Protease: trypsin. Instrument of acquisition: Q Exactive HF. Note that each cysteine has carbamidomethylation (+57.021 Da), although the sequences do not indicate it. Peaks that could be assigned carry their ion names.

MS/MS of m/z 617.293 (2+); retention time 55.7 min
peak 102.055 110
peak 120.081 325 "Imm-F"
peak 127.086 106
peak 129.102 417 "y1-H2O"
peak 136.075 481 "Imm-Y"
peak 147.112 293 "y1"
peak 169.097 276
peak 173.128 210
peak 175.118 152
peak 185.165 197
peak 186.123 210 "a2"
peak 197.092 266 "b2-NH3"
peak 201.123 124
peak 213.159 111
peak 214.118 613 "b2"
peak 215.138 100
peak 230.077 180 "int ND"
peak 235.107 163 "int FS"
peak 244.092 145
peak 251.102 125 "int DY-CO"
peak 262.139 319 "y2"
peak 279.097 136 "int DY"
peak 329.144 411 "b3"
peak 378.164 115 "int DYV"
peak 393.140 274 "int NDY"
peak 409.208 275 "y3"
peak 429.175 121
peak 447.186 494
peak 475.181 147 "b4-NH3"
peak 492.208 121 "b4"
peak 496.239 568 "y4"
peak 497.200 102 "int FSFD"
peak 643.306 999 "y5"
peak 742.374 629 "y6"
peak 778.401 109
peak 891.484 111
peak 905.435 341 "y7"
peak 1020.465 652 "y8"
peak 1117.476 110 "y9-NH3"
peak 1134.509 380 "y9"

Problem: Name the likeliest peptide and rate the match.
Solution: VNDYVFSFDK
Confidence: very high, 99%

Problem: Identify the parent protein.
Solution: arginine--tRNA ligase (LOC116289578, A0A6P8HB84, Actinia tenebrosa), residues 576 to 585.

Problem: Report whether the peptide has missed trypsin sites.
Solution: Missed cleavages: none.